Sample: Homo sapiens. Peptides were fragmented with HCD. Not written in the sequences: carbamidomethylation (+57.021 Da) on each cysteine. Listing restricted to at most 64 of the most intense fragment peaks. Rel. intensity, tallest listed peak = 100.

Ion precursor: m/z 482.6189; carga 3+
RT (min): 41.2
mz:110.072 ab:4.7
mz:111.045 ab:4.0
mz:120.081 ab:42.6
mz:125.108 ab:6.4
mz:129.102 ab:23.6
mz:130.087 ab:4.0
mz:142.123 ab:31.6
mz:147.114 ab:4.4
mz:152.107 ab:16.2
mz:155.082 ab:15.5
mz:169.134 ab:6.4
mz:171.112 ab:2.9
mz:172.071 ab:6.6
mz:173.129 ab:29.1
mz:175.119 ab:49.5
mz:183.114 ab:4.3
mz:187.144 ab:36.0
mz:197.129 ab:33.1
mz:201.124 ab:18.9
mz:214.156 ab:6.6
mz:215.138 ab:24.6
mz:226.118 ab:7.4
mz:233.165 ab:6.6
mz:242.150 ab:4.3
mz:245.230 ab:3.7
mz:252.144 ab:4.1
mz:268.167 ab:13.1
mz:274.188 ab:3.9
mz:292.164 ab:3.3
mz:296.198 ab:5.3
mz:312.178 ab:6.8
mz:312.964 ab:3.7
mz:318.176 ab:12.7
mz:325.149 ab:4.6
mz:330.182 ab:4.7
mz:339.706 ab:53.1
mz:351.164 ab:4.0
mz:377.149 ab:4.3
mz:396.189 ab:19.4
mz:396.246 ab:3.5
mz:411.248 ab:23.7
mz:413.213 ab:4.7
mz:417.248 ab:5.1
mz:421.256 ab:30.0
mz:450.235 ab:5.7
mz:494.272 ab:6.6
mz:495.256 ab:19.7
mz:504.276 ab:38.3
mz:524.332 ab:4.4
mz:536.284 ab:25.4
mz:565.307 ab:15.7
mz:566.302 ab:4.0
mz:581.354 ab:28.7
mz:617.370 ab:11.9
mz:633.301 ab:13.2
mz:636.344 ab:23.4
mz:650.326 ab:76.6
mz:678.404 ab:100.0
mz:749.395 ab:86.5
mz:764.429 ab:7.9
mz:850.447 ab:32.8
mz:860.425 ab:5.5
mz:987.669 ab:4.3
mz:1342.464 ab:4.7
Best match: [Acetyl]-KAIKLTVNDFVR
Confidence in the match: probable
PTMs: acetylation on the N-terminus
Molecular formula: C66H112N18O18
Calculated monoisotopic mass: 1444.8402 Da
Share of listed intensity explained: 34%
Backbone bonds with an ion: 9 of 11
Order not shown by the fragments: I3-L5
Ions assigned:
- immonium F, 120.081
- b1, 171.112
- y1, 175.119
- a2, 214.156
- b4-18^2, 233.165
- b2, 242.150
- y2, 274.188
- internal NDF, 377.149
- y3, 421.256
- y4, 536.284
- y5-17, 633.301
- y5, 650.326
- y6, 749.395
- y7, 850.447